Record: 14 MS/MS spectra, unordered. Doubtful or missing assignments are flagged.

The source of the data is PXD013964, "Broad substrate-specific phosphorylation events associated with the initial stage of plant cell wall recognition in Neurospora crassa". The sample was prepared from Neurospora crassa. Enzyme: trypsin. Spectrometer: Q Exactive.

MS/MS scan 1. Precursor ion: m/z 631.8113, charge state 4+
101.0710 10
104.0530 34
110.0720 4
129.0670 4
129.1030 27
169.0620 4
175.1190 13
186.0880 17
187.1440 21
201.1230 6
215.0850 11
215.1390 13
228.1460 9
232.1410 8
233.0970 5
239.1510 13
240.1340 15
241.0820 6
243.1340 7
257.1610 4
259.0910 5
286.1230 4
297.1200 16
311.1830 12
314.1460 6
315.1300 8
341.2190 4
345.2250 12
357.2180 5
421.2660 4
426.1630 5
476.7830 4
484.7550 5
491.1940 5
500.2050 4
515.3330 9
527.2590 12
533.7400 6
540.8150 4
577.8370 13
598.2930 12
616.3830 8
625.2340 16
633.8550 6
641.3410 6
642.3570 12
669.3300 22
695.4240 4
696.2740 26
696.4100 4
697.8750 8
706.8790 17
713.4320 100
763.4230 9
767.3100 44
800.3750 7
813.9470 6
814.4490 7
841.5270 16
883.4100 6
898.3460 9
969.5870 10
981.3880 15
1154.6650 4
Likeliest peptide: RAT[+79.9663]TDAAMTLEEGQQKPTGILGR (confidence 80%) or RATT[+79.9663]DAAMTLEEGQQKPTGILGR (confidence 20%)
Too few site-determining ions to place the modification firmly.
Peak labels for the first candidate: [(175.1190, "y1 +R"), (232.1410, "y2 +G"), (345.2250, "y3 +L"), (515.3330, "y5 +GI"), (616.3830, "y6 +T"), (713.4320, "y7 +P"), (357.2180, "y7^2"), (841.5270, "y8 +K"), (421.2660, "y8^2"), (969.5870, "y9 +Q"), (1154.6650, "y11 +GQ"), (577.8370, "y11^2"), (642.3570, "y12^2 +E"), (706.8790, "y13^2 +E"), (763.4230, "y14^2 +L"), (813.9470, "y15^2 +T"), (228.1460, "b2 +RA"), (625.2340, "b5 +T[+79.9663]TD"), (696.2740, "b6 +A"), (767.3100, "b7 +A"), (898.3460, "b8 +M"), (500.2050, "b9^2 +T"), (695.4240, "y7-H2O"), (696.4100, "y7-NH3"), (476.7830, "y9-NH3^2"), (540.8150, "y10-NH3^2"), (697.8750, "y13-H2O^2"), (311.1830, "b3-H3PO4"), (527.2590, "b5-H3PO4"), (598.2930, "b6-H3PO4"), (669.3300, "b7-H3PO4"), (800.3750, "b8-H3PO4"), (981.3880, "b9-H2O"), (491.1940, "b9-H2O^2"), (186.0880, "int GQ"), (187.1440, "int TL-CO"), (215.0850, "int MT-H2O"), (215.1390, "int TL"), (233.0970, "int MT"), (241.0820, "int EE-H2O"), (243.1340, "int LE"), (257.1610, "int QK"), (259.0910, "int EE"), (297.1200, "int EGQ-H2O"), (314.1460, "int GQQ"), (315.1300, "int EGQ"), (341.2190, "int GILG"), (101.0710, "immonium Q"), (104.0530, "immonium M"), (814.4490, "y15^2 iso1")]

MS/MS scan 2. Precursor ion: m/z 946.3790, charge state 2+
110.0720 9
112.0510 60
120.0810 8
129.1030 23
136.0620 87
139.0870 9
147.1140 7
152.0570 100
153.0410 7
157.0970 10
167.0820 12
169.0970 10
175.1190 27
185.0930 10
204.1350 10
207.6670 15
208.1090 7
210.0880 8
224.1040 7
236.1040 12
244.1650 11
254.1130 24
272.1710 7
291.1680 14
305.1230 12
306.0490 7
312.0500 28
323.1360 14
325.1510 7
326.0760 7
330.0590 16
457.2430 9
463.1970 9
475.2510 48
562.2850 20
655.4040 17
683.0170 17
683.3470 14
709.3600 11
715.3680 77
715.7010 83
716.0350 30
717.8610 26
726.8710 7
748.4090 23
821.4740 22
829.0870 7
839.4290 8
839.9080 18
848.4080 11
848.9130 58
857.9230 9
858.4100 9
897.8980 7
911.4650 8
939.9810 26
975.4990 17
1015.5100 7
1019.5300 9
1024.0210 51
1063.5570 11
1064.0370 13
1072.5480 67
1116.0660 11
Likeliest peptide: LGSS[+79.9663]HS[+79.9663]NADSTLSPSSGK (confidence 25%) or LGSSHS[+79.9663]NADS[+79.9663]TLSPSSGK (confidence 15%) or LGS[+79.9663]SHS[+79.9663]NADSTLSPSSGK (confidence 15%) or LGSS[+79.9663]HSNADS[+79.9663]TLSPSSGK (confidence 10%) or anything else (confidence 35%)
Too few site-determining ions to place the modification firmly.
Peak labels for the first candidate: [(147.1140, "y1 +K"), (204.1350, "y2 +G"), (291.1680, "y3 +S"), (475.2510, "y5 +PS"), (562.2850, "y6 +S"), (129.1030, "y1-H2O"), (457.2430, "y5-H2O"), (110.0720, "immonium H")]

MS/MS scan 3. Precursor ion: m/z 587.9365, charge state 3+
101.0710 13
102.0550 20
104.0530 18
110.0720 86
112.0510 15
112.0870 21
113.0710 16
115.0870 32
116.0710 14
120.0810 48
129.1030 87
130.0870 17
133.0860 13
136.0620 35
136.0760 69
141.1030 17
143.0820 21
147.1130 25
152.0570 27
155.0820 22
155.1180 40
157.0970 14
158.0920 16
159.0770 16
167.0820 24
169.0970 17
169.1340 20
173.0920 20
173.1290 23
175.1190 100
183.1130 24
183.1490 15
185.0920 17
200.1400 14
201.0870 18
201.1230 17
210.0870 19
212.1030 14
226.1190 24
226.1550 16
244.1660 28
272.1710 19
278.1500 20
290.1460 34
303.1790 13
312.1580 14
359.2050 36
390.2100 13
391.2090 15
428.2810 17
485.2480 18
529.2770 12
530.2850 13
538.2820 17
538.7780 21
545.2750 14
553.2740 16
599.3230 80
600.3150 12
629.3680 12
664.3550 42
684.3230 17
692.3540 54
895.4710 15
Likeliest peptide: YARPGFPSSTATS[+79.9663]PSR (confidence 75%) or YARPGFPSSTAT[+79.9663]SPSR (confidence 15%) or anything else (confidence 10%)
Too few site-determining ions to place the modification firmly.
Peak labels for the first candidate: [(175.1190, "y1 +R"), (359.2050, "y3 +PS"), (391.2090, "b3 +YAR"), (545.2750, "b5 +PG"), (692.3540, "b6 +F"), (158.0920, "y1-NH3"), (529.2770, "y5-H3PO4"), (600.3150, "y6-H3PO4"), (664.3550, "a6"), (112.0870, "immonium R-NH3"), (120.0810, "immonium F"), (136.0760, "immonium Y")]

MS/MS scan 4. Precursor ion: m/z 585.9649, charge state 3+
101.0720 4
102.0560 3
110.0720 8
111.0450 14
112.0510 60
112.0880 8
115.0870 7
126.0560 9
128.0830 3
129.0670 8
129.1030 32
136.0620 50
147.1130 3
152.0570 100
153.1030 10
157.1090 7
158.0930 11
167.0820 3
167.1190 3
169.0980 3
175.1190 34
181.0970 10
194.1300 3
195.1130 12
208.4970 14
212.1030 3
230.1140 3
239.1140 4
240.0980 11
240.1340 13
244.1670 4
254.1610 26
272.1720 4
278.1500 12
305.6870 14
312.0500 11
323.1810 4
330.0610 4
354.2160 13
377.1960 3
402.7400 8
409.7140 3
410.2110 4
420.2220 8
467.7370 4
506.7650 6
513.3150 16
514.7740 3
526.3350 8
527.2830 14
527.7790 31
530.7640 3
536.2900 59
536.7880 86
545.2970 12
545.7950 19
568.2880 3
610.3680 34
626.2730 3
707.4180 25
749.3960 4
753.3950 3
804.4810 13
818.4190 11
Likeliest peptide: QQEKEKT[+79.9663]PPPPAAVR (confidence 90%)
Chemical formula: C73H123N22O26P | Calculated mass: 1754.8716 Da | Error: +0.7 ppm | Intensity explained: 24% | Order not shown by the fragments: Q1-T7, P11-V14
Peak labels: [(175.1190, "y1 +R"), (513.3150, "y5"), (610.3680, "y6 +P"), (305.6870, "y6^2"), (707.4180, "y7 +P"), (354.2160, "y7^2"), (804.4810, "y8 +P"), (402.7400, "y8^2"), (157.1090, "y1-H2O"), (158.0930, "y1-NH3"), (239.1140, "b2-H2O"), (240.0980, "b2-NH3"), (626.2730, "b5-NH3"), (753.3950, "b6-H2O"), (377.1960, "b6-H2O^2"), (101.0720, "a1"), (240.1340, "int PAA"), (102.0560, "immonium E"), (112.0880, "immonium R-NH3")]

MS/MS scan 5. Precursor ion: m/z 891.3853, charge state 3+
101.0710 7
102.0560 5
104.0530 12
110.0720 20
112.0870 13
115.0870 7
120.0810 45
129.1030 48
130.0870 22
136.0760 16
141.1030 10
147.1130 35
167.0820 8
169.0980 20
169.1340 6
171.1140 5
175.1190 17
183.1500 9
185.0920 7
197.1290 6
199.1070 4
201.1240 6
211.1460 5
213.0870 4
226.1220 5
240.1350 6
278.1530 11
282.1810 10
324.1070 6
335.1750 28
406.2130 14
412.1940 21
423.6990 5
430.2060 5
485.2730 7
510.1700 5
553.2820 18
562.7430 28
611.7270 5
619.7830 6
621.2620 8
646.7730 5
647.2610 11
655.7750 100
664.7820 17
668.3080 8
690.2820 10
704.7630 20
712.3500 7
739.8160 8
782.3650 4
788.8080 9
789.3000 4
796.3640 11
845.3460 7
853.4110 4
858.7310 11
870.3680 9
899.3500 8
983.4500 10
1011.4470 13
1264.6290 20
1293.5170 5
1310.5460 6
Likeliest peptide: RS[+79.9663]ADYDRYDADPAILSDDFAGMK (confidence 99%)
Chemical formula: C111H167N30O43PS | Calculated mass: 2671.1262 Da | Error: +3.0 ppm | Intensity explained: 76% | Order not shown by the fragments: R1-S2, A3-D4, Y5-D9, A10-D11, P12-A13, S16-D17
Peak labels: [(147.1130, "y1 +K"), (278.1530, "y2 +M"), (335.1750, "y3 +G"), (406.2130, "y4 +A"), (553.2820, "y5 +F"), (668.3080, "y6 +D"), (870.3680, "y8 +SD"), (983.4500, "y9 +L"), (1264.6290, "y12 +PAI"), (324.1070, "b2 +RS[+79.9663]"), (510.1700, "b4 +AD"), (611.7270, "b9^2"), (704.7630, "b11^2 +AD"), (788.8080, "b13^2 +PA"), (845.3460, "b14^2 +I"), (129.1030, "y1-H2O"), (130.0870, "y1-NH3"), (412.1940, "b4-H3PO4"), (690.2820, "b6-H3PO4"), (423.6990, "b7-H3PO4^2"), (562.7430, "b9-H3PO4^2"), (1310.5460, "b11-H3PO4"), (655.7750, "b11-H3PO4^2"), (739.8160, "b13-H3PO4^2"), (796.3640, "b14-H3PO4^2"), (1011.4470, "b18-H3PO4^2"), (858.7310, "p-H3PO4^3"), (141.1030, "int PA-CO"), (169.0980, "int PA"), (185.0920, "int DP-CO"), (201.1240, "int LS"), (213.0870, "int DP"), (282.1810, "int PAI"), (104.0530, "immonium M"), (112.0870, "immonium R-NH3"), (120.0810, "immonium F"), (136.0760, "immonium Y")]

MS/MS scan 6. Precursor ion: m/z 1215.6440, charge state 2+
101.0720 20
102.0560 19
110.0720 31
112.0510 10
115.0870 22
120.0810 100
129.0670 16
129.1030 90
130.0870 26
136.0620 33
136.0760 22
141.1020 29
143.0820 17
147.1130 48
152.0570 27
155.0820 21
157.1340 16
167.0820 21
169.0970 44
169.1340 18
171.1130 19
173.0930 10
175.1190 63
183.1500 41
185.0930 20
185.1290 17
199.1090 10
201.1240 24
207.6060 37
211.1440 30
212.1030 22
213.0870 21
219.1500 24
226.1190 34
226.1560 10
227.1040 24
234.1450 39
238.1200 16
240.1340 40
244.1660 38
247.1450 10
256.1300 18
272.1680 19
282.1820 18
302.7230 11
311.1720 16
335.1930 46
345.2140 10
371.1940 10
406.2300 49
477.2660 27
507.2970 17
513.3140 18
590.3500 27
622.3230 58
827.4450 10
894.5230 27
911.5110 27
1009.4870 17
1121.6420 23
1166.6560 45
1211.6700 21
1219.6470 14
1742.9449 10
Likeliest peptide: FVTQS[+79.9663]PLRPLPPGLAADLAATSK (confidence 45%) or FVT[+79.9663]QSPLRPLPPGLAADLAATSK (confidence 45%)
Too few site-determining ions to place the modification firmly.
Peak labels for the first candidate: [(147.1130, "y1 +K"), (234.1450, "y2 +S"), (335.1930, "y3 +T"), (406.2300, "y4 +A"), (477.2660, "y5 +A"), (590.3500, "y6 +L"), (1211.6700, "y13"), (894.5230, "y18^2"), (247.1450, "b2 +FV"), (1009.4870, "b8"), (129.1030, "y1-H2O"), (130.0870, "y1-NH3"), (911.5110, "b8-H3PO4"), (1121.6420, "b10-H3PO4"), (219.1500, "a2"), (1166.6560, "p-H3PO4^2"), (371.1940, "int LAAD"), (507.2970, "int PPGLAA"), (101.0720, "immonium Q"), (120.0810, "immonium F")]

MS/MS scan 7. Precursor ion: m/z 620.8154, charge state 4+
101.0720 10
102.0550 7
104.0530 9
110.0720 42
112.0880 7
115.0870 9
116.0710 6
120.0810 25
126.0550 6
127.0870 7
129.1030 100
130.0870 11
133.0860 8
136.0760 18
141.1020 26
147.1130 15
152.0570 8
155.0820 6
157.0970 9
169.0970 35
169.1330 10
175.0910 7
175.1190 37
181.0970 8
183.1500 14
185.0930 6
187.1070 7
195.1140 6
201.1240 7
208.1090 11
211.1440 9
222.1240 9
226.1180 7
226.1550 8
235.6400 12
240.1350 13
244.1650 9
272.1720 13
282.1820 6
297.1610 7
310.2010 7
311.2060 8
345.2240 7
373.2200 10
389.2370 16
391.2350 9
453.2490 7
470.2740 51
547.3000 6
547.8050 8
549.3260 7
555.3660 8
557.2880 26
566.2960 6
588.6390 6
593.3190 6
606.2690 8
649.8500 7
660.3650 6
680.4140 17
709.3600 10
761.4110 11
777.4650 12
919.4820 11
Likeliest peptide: APVSAS[+79.9663]PLLPRSPAAHSPAPPHSR (confidence 35%) or APVSASPLLPRSPAAHS[+79.9663]PAPPHSR (confidence 25%) or APVSASPLLPRS[+79.9663]PAAHSPAPPHSR (confidence 15%) or APVS[+79.9663]ASPLLPRSPAAHSPAPPHSR (confidence 10%)
Too few site-determining ions to place the modification firmly.
Peak labels for the first candidate: [(175.1190, "y1 +R"), (593.3190, "y5"), (297.1610, "y5^2"), (222.1240, "y6^3 +A"), (761.4110, "y7 +P"), (709.3600, "y20^3"), (169.0970, "b2 +AP"), (141.1020, "a2"), (240.1350, "int PAA"), (110.0720, "immonium H"), (112.0880, "immonium R-NH3")]

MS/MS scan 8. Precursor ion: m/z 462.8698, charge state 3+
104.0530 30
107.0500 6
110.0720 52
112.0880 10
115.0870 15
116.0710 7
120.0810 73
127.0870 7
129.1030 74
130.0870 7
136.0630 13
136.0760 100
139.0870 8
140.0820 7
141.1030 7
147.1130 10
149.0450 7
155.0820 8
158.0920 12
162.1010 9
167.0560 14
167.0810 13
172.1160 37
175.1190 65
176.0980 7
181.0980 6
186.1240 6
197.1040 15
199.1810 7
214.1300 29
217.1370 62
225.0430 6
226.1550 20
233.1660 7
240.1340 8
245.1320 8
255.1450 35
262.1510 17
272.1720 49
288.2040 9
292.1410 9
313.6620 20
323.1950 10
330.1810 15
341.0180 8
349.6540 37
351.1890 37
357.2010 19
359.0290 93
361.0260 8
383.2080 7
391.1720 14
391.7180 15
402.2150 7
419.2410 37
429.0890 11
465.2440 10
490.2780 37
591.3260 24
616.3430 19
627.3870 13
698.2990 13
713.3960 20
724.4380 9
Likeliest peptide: GRHYS[+79.9663]DTAFPR (confidence 99%)
Chemical formula: C57H84N19O20P | Calculated mass: 1385.5878 Da | Error: -0.1 ppm | Intensity explained: 48% | Order not shown by the fragments: G1-R2, Y4-D6
Peak labels: [(175.1190, "y1 +R"), (272.1720, "y2 +P"), (419.2410, "y3 +F"), (490.2780, "y4 +A"), (591.3260, "y5 +T"), (214.1300, "b2 +GR"), (351.1890, "b3 +H"), (176.0980, "b3^2"), (158.0920, "y1-NH3"), (255.1450, "y2-NH3"), (402.2150, "y3-NH3"), (197.1040, "b2-NH3"), (292.1410, "b5-H3PO4^2"), (698.2990, "b6-H3PO4"), (349.6540, "b6-H3PO4^2"), (323.1950, "a3"), (110.0720, "immonium H"), (112.0880, "immonium R-NH3"), (120.0810, "immonium F"), (136.0760, "immonium Y")]

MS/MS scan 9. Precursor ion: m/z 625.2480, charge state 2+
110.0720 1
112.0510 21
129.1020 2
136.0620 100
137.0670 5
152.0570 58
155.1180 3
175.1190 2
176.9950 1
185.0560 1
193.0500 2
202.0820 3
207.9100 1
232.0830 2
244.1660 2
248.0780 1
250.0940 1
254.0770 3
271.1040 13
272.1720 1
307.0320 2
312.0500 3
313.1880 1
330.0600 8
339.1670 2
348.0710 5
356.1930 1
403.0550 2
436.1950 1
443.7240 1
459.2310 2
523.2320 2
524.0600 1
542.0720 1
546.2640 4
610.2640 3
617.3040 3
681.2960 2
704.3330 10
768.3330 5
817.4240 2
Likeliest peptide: SNS[+79.9663]ISASSGM[+15.9949]GR (confidence 90%)
Chemical formula: C43H77N16O23PS | Calculated mass: 1248.4806 Da | Error: +0.7 ppm | Intensity explained: 17% | Order not shown by the fragments: S1-N2, S3-I4, G9-G11
Peak labels: [(175.1190, "y1 +R"), (436.1950, "y4 +GM[+15.9949]G"), (523.2320, "y5 +S"), (610.2640, "y6 +S"), (681.2960, "y7 +A"), (768.3330, "y8 +S"), (202.0820, "b2 +SN"), (459.2310, "y5-CH4SO"), (546.2640, "y6-CH4SO"), (617.3040, "y7-CH4SO"), (704.3330, "y8-CH4SO"), (185.0560, "b2-NH3"), (271.1040, "b3-H3PO4")]

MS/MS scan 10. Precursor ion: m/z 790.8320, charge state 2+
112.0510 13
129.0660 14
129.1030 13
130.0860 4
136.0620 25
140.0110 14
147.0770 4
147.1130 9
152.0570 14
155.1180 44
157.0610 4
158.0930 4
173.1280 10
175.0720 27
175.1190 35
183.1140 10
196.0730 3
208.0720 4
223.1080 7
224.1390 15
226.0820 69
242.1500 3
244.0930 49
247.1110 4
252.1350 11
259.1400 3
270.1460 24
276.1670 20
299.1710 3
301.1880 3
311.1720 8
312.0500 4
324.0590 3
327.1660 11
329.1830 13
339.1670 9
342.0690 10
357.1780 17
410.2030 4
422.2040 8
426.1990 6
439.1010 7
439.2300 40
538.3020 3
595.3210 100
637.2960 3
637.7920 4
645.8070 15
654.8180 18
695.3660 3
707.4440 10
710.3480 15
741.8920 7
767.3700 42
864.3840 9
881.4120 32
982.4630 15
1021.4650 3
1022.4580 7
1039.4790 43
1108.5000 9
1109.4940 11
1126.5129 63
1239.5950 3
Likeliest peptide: SSS[+79.9663]ISGTNGDGVYTR (confidence 95%)
Chemical formula: C60H98N19O29P | Calculated mass: 1579.6515 Da | Error: -1.3 ppm | Intensity explained: 59% | Order not shown by the fragments: none
Peak labels: [(175.1190, "y1 +R"), (276.1670, "y2 +T"), (439.2300, "y3 +Y"), (538.3020, "y4 +V"), (595.3210, "y5 +G"), (710.3480, "y6 +D"), (767.3700, "y7 +G"), (881.4120, "y8 +N"), (982.4630, "y9 +T"), (1039.4790, "y10 +G"), (1126.5129, "y11 +S"), (1239.5950, "y12 +I"), (175.0720, "b2 +SS"), (342.0690, "b3 +S[+79.9663]"), (158.0930, "y1-NH3"), (259.1400, "y2-NH3"), (422.2040, "y3-NH3"), (864.3840, "y8-NH3"), (1021.4650, "y10-H2O"), (1022.4580, "y10-NH3"), (1108.5000, "y11-H2O"), (1109.4940, "y11-NH3"), (654.8180, "y13-H3PO4^2"), (157.0610, "b2-H2O"), (244.0930, "b3-H3PO4"), (324.0590, "b3-H2O"), (357.1780, "b4-H3PO4"), (147.0770, "a2")]

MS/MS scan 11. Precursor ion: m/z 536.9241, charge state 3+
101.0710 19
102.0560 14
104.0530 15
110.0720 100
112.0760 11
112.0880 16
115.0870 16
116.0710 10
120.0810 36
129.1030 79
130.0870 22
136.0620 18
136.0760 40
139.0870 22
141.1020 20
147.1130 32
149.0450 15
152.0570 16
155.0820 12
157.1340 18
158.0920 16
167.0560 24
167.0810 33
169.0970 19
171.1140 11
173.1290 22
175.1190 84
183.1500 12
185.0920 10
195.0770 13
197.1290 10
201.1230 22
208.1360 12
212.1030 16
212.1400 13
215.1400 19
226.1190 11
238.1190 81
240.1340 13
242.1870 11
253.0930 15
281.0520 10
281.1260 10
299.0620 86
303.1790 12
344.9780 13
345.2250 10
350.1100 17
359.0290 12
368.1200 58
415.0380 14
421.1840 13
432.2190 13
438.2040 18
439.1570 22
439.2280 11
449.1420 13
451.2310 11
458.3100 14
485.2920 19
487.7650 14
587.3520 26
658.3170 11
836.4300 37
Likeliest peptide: KVDIQSLS[+79.9663]PEEQR (confidence 65%) or KVDIQS[+79.9663]LSPEEQR (confidence 25%)
Too few site-determining ions to place the modification firmly.
Peak labels for the first candidate: [(175.1190, "y1 +R"), (303.1790, "y2 +Q"), (432.2190, "y3 +E"), (658.3170, "y5 +PE"), (158.0920, "y1-NH3"), (101.0710, "immonium Q"), (102.0560, "immonium E"), (112.0880, "immonium R-NH3")]

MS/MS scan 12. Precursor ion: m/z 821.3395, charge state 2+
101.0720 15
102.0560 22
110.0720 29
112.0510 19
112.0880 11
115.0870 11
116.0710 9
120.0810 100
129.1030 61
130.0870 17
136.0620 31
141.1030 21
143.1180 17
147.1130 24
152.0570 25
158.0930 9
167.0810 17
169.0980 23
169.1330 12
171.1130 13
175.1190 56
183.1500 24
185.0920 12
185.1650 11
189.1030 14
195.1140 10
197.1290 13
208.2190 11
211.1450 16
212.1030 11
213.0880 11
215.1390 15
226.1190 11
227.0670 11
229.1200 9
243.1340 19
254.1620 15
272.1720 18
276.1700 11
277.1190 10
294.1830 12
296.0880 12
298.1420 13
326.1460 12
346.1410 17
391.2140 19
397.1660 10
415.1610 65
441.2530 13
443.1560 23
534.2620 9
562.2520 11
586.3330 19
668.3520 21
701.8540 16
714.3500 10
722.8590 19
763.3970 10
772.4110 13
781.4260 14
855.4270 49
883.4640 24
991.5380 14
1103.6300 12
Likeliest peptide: EDS[+79.9663]FEVPSTEFFK (confidence 90%)
Chemical formula: C72H101N14O28P | Calculated mass: 1640.6647 Da | Error: -0.2 ppm | Intensity explained: 27% | Order not shown by the fragments: E1-V6, P7-E10
Peak labels: [(147.1130, "y1 +K"), (294.1830, "y2 +F"), (441.2530, "y3 +F"), (855.4270, "y7"), (129.1030, "y1-H2O"), (130.0870, "y1-NH3"), (276.1700, "y2-H2O"), (227.0670, "b2-H2O"), (102.0560, "a1"), (562.2520, "int PSTEF"), (120.0810, "immonium F")]

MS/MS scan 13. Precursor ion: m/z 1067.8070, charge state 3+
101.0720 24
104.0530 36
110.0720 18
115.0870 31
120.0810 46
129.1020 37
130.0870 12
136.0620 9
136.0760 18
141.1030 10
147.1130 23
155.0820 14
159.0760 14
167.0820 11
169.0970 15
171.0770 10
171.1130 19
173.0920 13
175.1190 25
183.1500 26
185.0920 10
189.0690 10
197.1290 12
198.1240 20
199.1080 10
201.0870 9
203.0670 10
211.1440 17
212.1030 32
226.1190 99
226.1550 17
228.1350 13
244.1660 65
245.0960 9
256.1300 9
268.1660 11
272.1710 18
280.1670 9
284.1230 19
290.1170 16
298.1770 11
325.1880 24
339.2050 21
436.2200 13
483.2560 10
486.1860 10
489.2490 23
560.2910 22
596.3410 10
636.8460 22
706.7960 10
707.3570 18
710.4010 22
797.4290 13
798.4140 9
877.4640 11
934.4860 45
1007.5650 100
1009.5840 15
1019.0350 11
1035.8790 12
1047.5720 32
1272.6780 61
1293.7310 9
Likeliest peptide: SDS[+79.9663]DVADRNQGGSTGMEAAPQLGGLFAGGMPK (confidence 60%) or SDSDVADRNQGGS[+79.9663]TGMEAAPQLGGLFAGGMPK (confidence 15%) or S[+79.9663]DSDVADRNQGGSTGMEAAPQLGGLFAGGMPK (confidence 10%) or SDSDVADRNQGGST[+79.9663]GMEAAPQLGGLFAGGMPK (confidence 5%)
Too few site-determining ions to place the modification firmly.
Peak labels for the first candidate: [(147.1130, "y1 +K"), (244.1660, "y2 +P"), (489.2490, "y5 +GGM"), (560.2910, "y6 +A"), (707.3570, "y7 +F"), (877.4640, "y9 +GL"), (934.4860, "y10 +G"), (1047.5720, "y11 +L"), (1272.6780, "y13 +PQ"), (636.8460, "y13^2"), (203.0670, "b2 +SD"), (129.1020, "y1-H2O"), (130.0870, "y1-NH3"), (226.1550, "y2-H2O"), (486.1860, "b5-H3PO4"), (228.1350, "int LGG"), (290.1170, "int TGM"), (339.2050, "int PQL"), (101.0720, "immonium Q"), (104.0530, "immonium M"), (120.0810, "immonium F")]

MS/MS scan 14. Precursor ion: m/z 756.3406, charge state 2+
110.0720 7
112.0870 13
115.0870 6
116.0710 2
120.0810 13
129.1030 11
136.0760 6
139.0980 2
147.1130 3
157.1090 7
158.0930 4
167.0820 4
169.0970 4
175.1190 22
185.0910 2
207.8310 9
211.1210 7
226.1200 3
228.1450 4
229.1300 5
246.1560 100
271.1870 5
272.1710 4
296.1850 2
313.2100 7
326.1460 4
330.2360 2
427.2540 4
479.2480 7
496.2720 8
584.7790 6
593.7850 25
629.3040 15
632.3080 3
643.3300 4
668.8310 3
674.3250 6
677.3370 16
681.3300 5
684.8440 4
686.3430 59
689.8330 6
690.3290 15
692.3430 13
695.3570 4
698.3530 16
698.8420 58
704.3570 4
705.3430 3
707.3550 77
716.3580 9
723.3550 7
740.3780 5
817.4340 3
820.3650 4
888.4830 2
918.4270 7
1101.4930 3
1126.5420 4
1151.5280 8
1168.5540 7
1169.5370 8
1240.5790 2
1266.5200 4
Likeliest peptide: RRNS[+79.9663]PEPFSDAR (confidence 75%) or RRNSPEPFS[+79.9663]DAR (confidence 20%)
Too few site-determining ions to place the modification firmly.
Peak labels for the first candidate: [(175.1190, "y1 +R"), (246.1560, "y2 +A"), (692.3430, "y6"), (918.4270, "y8 +PE"), (313.2100, "b2 +RR"), (427.2540, "b3 +N"), (1266.5200, "b10"), (157.1090, "y1-H2O"), (158.0930, "y1-NH3"), (228.1450, "y2-H2O"), (229.1300, "y2-NH3"), (674.3250, "y6-H2O"), (1101.4930, "y10-H3PO4"), (629.3040, "y11-H3PO4^2"), (296.1850, "b2-NH3"), (496.2720, "b4-H3PO4"), (1168.5540, "b10-H3PO4"), (584.7790, "b10-H3PO4^2"), (707.3550, "p-H3PO4^2"), (112.0870, "immonium R-NH3"), (120.0810, "immonium F")]